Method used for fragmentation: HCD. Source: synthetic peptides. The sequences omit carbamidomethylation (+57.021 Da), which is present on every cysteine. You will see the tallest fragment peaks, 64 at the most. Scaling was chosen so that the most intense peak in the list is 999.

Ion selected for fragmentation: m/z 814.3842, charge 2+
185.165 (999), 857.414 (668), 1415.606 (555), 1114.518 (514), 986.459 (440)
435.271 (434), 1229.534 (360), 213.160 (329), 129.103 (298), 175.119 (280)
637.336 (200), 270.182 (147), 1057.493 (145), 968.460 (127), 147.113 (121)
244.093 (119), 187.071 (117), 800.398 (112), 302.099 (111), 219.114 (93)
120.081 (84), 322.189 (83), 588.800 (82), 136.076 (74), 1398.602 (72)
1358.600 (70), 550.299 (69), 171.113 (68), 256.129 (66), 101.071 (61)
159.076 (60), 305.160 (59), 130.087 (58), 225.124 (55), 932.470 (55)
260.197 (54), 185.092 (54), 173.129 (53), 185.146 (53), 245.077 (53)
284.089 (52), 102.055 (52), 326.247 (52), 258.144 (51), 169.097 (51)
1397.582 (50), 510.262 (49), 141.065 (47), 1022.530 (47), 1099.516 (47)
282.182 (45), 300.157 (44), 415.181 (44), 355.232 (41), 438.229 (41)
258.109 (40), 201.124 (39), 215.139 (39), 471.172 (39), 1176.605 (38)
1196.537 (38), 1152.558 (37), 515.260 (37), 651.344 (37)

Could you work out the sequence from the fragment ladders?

At charge 2+, a precursor m/z of 814.3842 gives a neutral mass of 1626.754 Da.

y series, read from the C-terminus, beginning at water plus a proton (19.018):
y1 175.119: +156.101 = R
y2 322.189: +147.070 = F
y3 435.271: +113.082 = L/I
y4 550.299: +115.028 = D
y5 637.336: +87.037 = S
y6 800.398: +163.062 = Y
y7 857.414: +57.016 = G
y8 986.459: +129.045 = E
y9 1057.493: +71.034 = A
y10 1114.518: +57.025 = G
y11 1229.534: +115.016 = D
y(n) 1415.606: +186.072 = possibly W, or A + D, or E + G (order not shown)
From the last y ion to the whole peptide (MH+): 212.16 = possibly L/I + V (order not shown)

Stepping through the b ions from the N-terminus, beginning from a proton (1.007):
b2 213.160: +212.153 = possibly L/I + V (order not shown)
b3 270.182: +57.022 = G

From b 270.182, y 1229.534 and the neutral mass: 129.05 = E

Combined: [212.153 Da]GEDGAEGYSDLFR. These steps give only the mass of each gap. L is written for L/I.

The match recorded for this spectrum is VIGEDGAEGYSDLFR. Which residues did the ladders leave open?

212.153: VI, 212.152 by calculation
Total: 1626.753 Da calculated, 1626.754 Da from the precursor.

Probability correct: 0.99
Identified fragments: 102.055 Imm-E, 120.081 Imm-F, 136.076 Imm-Y, 159.076 int(GE-CO), 171.113 int(IG), 175.119 y1+, 185.165 a2+, 187.071 int(GE), 213.160 b2+, 244.093 int(DGA), 245.077 int(ED), 258.109 int(GAE), 270.182 b3+, 284.089 int(GED-H2O), 300.157 int(IGE), 302.099 int(GED), 305.160 y2-NH3+, 322.189 y2+, 415.181 int(IGED), 435.271 y3+, 550.299 y4+, 637.336 y5+, 800.398 y6+, 857.414 y7+, 968.460 y8-H2O+, 986.459 y8+, 1057.493 y9+, 1114.518 y10+, 1229.534 y11+, 1358.600 y12+, 1397.582 y13-H2O+, 1398.602 y13-NH3+, 1415.606 y13+